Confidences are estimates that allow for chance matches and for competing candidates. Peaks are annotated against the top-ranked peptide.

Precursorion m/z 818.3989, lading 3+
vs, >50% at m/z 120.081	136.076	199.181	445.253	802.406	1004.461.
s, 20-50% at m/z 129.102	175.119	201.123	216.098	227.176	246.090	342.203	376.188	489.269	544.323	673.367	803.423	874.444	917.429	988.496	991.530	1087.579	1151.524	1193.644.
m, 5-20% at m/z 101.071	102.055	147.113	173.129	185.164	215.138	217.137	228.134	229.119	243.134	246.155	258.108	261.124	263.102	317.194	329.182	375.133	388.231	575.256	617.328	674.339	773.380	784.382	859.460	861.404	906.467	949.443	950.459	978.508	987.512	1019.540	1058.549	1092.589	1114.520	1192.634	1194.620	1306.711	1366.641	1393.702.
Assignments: 175.12 (y1 +R), 246.16 (y2 +A), 317.19 (y3 +A), 388.23 (y4 +A), 445.25 (y5 +G), 544.32 (y6 +V), 673.37 (y7 +E), 802.41 (y8 +E), 917.43 (y9 +D), 1004.46 (y10 +S), 1151.52 (y11 +F), 1366.64 (y13 +SQ), 227.18 (b2 +LI), 342.20 (b3 +D), 489.27 (b4 +F), 859.46 (b7 +LQE), 988.50 (b8 +E), 1087.58 (b9 +V), 784.38 (y8-H2O), 199.18 (a2), 201.12 (int ID-CO), 216.10 (int SQ), 228.13 (int VGA), 229.12 (int ID), 258.11 (int QE), 263.10 (int DF), 376.19 (int IDF), 101.07 (immonium Q), 102.06 (immonium E), 120.08 (immonium F)
ID: LIDFLQEEVSQFSDEEVGAAAR (0.99)
Share of listed intensity explained: 63%
Bond coverage: 17 of 21
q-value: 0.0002
From protein: DUF2760 domain-containing protein (VC_1375, Q9KS84)
Position in protein: 135-156
Taxon: Vibrio cholerae
Residues the ladder does not order: L5-E7, S10-Q11

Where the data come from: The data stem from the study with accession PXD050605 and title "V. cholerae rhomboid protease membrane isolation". The sample material stems from Vibrio cholerae O1 biovar El Tor str. N16961. Sample conditions: strain: N16961; material: membrane fraction; fraction: gel band 10. The digesting enzyme was trypsin. The mass spectrometer used for acquisition was Orbitrap Fusion Lumos.